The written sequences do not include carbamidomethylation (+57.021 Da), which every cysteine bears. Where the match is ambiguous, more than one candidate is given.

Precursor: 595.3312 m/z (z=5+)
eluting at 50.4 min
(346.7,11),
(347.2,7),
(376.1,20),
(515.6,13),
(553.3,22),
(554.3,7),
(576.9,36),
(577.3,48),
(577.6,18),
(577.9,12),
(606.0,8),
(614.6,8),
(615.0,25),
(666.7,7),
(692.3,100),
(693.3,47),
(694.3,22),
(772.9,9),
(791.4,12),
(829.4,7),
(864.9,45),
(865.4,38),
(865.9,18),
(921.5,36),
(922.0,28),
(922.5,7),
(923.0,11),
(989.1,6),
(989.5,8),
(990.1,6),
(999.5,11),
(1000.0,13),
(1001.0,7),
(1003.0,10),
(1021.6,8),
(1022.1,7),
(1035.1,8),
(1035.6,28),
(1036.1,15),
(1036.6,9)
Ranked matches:
1) M[Oxidation]RIAEVYHGRLAMLAIVGALVPDYLGK, probability 0.45
2) MRIAEVYHGRLAM[Oxidation]LAIVGALVPDYLGK, probability 0.45
Neutral mass: 2971.620 Da
Marked peaks (best match): y6 = 692.3, y6++ = 346.7, y7 = 791.4, b13++ = 772.9, b15++ = 864.9, b15+++ = 576.9, b16++ = 921.5, b18++ = 1000.0, b19++ = 1035.6, y6 13C = 693.3

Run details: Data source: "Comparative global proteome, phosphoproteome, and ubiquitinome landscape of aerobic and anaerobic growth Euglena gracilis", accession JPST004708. Organism: Euglena gracilis. Sample conditions: strain: NIES-48; material: cells; treatment: anaerobic (sealed, dark, no shaking, 2 days); medium: nitrogen-free modified Cramer-Myers medium pH 3.5; extract: K-epsilon-GG ubiquitin remnant peptide enrichment; method: timsTOF HT, 60 min gradient, DDA. Proteins were subjected to digestion with trypsin. MS2 resolution: low (0.5 m/z tolerance).